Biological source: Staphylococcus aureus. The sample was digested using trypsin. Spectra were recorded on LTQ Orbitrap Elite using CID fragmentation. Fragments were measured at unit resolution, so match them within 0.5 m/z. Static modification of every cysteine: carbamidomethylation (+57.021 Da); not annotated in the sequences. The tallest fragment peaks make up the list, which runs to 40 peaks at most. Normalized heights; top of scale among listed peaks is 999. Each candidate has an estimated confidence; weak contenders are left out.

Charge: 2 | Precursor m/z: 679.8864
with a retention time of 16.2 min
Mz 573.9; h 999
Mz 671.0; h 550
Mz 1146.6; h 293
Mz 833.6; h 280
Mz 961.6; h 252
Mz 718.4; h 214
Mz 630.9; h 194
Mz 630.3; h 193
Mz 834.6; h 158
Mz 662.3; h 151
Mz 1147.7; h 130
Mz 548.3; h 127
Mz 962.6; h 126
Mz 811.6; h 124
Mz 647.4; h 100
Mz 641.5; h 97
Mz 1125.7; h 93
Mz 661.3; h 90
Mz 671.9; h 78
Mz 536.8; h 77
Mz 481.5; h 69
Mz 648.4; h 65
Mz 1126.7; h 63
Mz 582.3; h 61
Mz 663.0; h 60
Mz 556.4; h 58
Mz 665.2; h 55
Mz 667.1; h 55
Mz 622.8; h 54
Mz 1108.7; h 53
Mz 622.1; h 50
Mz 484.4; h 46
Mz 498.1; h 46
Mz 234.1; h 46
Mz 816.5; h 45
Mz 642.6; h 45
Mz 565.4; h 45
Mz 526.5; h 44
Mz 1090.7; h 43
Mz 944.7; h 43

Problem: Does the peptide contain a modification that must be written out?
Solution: No reportable modification.

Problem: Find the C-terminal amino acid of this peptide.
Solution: The residue is lysine (K).

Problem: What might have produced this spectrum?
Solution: {"VIGQKDAVNSISK": "99%"}

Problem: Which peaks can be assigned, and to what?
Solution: y11++ = 573.9 | parent-H2O++ = 671.0 | y11 = 1146.6 | y8 = 833.6 | y9 = 961.6 | y7 = 718.4 | y12++ or y6-NH3 = 630.3 | y8 isotope = 834.6 | y11 isotope = 1147.7 | y5 = 548.3 | y9 isotope = 962.6 | b8 = 811.6 | y6 = 647.4 | b6 = 641.5 | b11 = 1125.7 | y9++ = 481.5 | b11 isotope = 1126.7 | b11-NH3 = 1108.7 | y2 = 234.1 | y8-NH3 = 816.5 | b6 isotope = 642.6 | b5 = 526.5 | y9-NH3 = 944.7